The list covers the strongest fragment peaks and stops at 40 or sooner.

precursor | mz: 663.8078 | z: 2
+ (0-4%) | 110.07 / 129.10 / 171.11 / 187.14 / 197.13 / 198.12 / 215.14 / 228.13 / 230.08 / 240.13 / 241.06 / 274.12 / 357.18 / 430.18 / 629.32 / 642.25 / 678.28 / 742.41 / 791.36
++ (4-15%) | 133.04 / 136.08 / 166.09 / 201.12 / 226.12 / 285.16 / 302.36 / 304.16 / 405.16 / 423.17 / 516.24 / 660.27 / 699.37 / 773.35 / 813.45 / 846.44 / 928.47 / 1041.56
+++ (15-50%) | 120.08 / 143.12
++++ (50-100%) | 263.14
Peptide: ITESC[Carbamidomethyl]SIIC[Carbamidomethyl]PF [99%]
Mods: carbamidomethylation on C5 and carbamidomethylation on C9 | Monoisotopic mass: 1325.5996 Da | Error: +1.1 ppm | Share of listed intensity explained: 63% | Bond coverage: 6 of 10 | Precursor neutral mass: 1325.601 Da | Termini: one end was not made by the enzyme | Stretches of unproven order: I1-T2, E3-S6
Interpreted peaks: immonium F 120.08, immonium C(cam) 133.04, y1 166.09, a2 187.14, b2-H2O 197.13, int. SI 201.12, b2 215.14, y2 263.14, int. IC[Carbamidomethyl] 274.12, y3-H2O 405.16, y3 423.17, b6-H2O 660.27, b6 678.28, b7-H2O 773.35, b7 791.36

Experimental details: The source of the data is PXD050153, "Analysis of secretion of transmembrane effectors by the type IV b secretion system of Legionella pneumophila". The sample is from Legionella pneumophila. The proteins were cleaved with trypsin. Recorded with HCD fragmentation (instrument: Q Exactive).